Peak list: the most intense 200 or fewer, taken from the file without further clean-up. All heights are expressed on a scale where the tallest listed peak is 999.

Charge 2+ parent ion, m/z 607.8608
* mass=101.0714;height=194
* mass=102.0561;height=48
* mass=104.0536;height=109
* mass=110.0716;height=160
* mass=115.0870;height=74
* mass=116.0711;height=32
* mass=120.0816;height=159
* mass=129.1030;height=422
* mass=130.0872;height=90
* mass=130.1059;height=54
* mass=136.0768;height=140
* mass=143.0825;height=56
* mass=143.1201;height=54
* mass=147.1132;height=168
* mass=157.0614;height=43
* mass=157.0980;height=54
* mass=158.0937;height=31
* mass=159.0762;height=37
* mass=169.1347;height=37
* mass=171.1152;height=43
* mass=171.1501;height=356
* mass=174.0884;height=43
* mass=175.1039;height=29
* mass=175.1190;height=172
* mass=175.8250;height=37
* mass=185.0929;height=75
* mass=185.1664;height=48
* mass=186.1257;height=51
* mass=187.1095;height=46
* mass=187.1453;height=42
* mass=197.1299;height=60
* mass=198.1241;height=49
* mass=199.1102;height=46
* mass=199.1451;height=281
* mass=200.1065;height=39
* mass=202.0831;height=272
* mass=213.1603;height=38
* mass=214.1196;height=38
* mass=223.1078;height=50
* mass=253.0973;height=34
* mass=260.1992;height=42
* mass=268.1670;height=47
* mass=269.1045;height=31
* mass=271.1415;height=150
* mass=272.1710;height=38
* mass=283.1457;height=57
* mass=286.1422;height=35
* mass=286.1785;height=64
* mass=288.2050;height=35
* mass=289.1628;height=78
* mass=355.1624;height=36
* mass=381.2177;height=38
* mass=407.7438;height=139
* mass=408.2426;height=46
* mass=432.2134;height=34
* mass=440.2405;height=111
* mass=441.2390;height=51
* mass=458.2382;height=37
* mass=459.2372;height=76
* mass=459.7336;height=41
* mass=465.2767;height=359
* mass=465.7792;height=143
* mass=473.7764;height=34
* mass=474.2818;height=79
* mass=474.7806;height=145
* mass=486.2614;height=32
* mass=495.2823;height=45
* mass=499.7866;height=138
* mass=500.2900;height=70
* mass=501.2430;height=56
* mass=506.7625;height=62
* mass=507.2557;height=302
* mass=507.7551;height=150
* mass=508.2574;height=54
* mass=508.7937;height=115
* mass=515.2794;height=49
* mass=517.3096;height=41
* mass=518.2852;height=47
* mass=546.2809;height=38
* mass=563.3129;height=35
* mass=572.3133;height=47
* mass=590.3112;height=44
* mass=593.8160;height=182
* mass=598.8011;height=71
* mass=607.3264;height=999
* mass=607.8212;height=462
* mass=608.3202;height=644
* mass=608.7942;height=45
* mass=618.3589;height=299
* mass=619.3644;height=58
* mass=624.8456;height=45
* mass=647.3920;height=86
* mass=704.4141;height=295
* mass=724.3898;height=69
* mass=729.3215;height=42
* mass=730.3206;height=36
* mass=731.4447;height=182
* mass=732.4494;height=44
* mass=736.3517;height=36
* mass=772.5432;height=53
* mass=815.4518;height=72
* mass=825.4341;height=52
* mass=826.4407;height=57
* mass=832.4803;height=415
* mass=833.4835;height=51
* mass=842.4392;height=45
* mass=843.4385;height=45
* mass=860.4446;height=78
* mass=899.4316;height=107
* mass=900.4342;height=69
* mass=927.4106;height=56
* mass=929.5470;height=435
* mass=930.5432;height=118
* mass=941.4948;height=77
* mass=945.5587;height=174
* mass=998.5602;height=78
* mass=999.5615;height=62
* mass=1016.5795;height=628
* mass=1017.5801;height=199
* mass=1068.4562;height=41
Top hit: VVSPTLTQTLR
Certainty: 0.99
Modifications: none
Monoisotopic mass: 1213.7030 Da
Cleavages seen: 7 of 10
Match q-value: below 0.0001
Measured neutral mass: 1213.707 Da
Residues the ladder does not order: P4-T5, Q8-T9
What each peak is: 101.0714 imm(Q), 158.0937 y_1-NH3, 171.1501 a_2, 175.1190 y_1, 199.1451 b_2, 268.1670 b_3-H2O, 286.1422 int(SPT), 286.1785 b_3, 288.2050 y_2, 407.7438 y_7-H2O++, 408.2426 y_7-H2O++ isotope, 465.2767 y_8++, 465.7792 y_8++ isotope, 499.7866 y_9-H2O++, 500.2900 y_9-H2O++ isotope, 508.7937 y_9++, 517.3096 y_4, 618.3589 y_5, 619.3644 y_5 isotope, 731.4447 y_6, 732.4494 y_6 isotope, 929.5470 y_8, 930.5432 y_8 isotope, 998.5602 y_9-H2O, 999.5615 y_9-H2O isotope, 1016.5795 y_9, 1017.5801 y_9 isotope

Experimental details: The sample derives from Desulfofundulus sp. TPOSR. Conditions of this sample: strain: TPOSR (DSM 110707); genome: GCF_011393055.1; material: cells; treatment: lactate (20 mM) as electron donor; time: mid-exponential phase. Digestion protease: trypsin. Precursors were fragmented using HCD; instrument: Orbitrap Exploris 480.